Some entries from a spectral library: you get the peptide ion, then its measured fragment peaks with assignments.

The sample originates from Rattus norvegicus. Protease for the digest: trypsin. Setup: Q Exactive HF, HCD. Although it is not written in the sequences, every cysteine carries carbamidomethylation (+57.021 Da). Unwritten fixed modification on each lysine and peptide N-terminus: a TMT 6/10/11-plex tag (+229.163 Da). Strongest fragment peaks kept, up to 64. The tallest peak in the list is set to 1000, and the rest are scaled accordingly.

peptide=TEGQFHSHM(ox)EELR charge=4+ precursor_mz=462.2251
101.071=24 [immonium Q]
102.055=41 [immonium E]
110.072=334 [immonium H]
112.087=37 [immonium R-NH3]
115.087=23
120.081=69 [immonium F]
136.076=49
144.048=47
149.045=35
156.077=109
158.092=28 [y1-NH3]
167.056=88
175.119=143 [y1]
213.100=66
218.001=65
218.027=35
223.063=22
225.044=25
225.098=35
230.171=133 [cleaved tag]
235.057=34
238.082=25
248.181=103
250.118=25
285.135=22
288.204=54 [y2]
331.218=25 [b1]
341.017=116
359.029=1000
376.277=78
377.190=35
377.238=23
394.219=29
400.231=82
427.207=30
428.306=28
429.090=555
430.746=47
442.258=38
445.122=98
446.119=44
454.246=25
455.917=22
456.247=24
460.262=21 [b2]
489.358=28
517.283=38 [b3]
527.337=25
534.309=29
546.287=39 [y4]
575.343=51
613.831=24
629.326=24 [y5-CH4SO]
645.338=36 [b4]
649.371=22
684.401=21
712.396=33
751.410=47
766.382=23 [y6-CH4SO]
767.364=25
769.405=42
770.397=30
787.432=25
792.409=21 [b5]
Estimated probability: 0.99

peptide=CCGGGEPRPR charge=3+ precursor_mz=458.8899
101.071=36
102.056=153 [immonium E]
110.072=179
112.087=59 [immonium R-NH3]
113.071=24
116.017=44
133.043=37 [immonium C(cam)]
146.060=67
158.093=51 [y1-NH3]
175.119=232 [y1]
187.071=42 [internal-GE]
207.148=37
217.517=204
225.043=28
230.170=200 [cleaved tag]
237.135=30
239.096=27
246.157=137
248.182=58
250.198=74
253.143=34
254.162=40 [y2-H2O]
254.653=129 [y4-NH3^2]
255.148=35 [y2-NH3]
258.624=49
263.167=1000 [y4^2]
264.140=109
267.194=24
272.171=181 [y2]
287.189=26
299.060=26
304.131=65
318.236=32
332.641=31
362.206=25 [a1]
367.234=105
369.225=75
390.201=63 [b1]
407.227=33
413.220=26 [y8^2]
414.293=29
426.742=39
430.255=46
442.253=97
465.294=32
488.302=58
493.232=28 [y9^2]
508.300=286 [y4-NH3]
525.328=77 [y4]
550.232=43 [b2]
551.353=25
600.288=25
601.762=27
607.254=41 [b3]
608.772=28
609.271=79
609.774=108
610.275=161
664.276=72 [b4]
672.306=34
694.357=25
721.298=202 [b5]
822.344=112 [a6]
850.339=261 [b6]
Estimated probability: 0.99